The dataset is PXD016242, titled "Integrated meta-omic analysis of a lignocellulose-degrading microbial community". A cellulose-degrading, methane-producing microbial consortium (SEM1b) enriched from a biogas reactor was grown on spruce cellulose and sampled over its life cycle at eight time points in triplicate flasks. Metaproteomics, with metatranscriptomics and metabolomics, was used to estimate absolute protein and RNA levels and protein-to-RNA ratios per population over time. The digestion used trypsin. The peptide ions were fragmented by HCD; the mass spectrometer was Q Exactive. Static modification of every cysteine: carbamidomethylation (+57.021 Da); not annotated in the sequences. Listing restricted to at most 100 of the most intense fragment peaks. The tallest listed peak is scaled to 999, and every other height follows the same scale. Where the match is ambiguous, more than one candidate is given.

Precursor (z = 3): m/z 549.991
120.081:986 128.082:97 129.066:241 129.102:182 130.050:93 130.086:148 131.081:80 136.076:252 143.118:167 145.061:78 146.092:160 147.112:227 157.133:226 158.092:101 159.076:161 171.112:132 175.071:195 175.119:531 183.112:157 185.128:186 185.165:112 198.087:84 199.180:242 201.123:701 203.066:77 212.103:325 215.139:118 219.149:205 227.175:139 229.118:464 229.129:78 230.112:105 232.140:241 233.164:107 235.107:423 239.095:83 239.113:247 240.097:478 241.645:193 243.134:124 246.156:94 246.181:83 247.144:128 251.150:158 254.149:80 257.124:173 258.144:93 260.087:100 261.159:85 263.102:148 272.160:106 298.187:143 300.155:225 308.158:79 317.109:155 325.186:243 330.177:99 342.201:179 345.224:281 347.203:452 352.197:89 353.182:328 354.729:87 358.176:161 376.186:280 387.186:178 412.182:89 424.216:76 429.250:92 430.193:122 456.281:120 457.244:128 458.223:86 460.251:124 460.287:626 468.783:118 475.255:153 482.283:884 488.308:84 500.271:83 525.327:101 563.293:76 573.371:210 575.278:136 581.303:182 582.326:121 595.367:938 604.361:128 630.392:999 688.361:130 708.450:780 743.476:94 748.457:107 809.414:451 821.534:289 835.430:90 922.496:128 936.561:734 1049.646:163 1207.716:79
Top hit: QQIASAIDIIIHLGR (99%)
Modifications: none
Monoisotopic mass: 1646.9468 Da
Explained intensity: 42%
Bond coverage: 11 of 14
From protein: Type II secretion system protein E (Cthe_1339, A3DF42)
Residues: 331-345
Taxon: Acetivibrio thermocellus
Assigned peaks:
mz,ion
158.09,y1-NH3
175.12,y1
212.10,ASA-H2O internal
229.13,a2
230.11,ASA internal
232.14,y2
239.11,b2-H2O
240.10,b2-NH3
241.65,y4++
254.15,IAS-H2O internal
257.12,b2
272.16,IAS internal
298.19,y5++
300.16,AID internal
342.20,IDI internal
345.22,y3
352.20,b3-H2O
353.18,b3-NH3
354.73,y6++
387.19,SAID internal
424.22,b4-NH3
468.78,y8++
482.28,y4
525.33,y9++
581.30,b6-H2O
595.37,y5
604.36,y11++
708.45,y6
809.41,b8-H2O
821.53,y7
922.50,b9-H2O
936.56,y8
1049.65,y9
1207.72,y11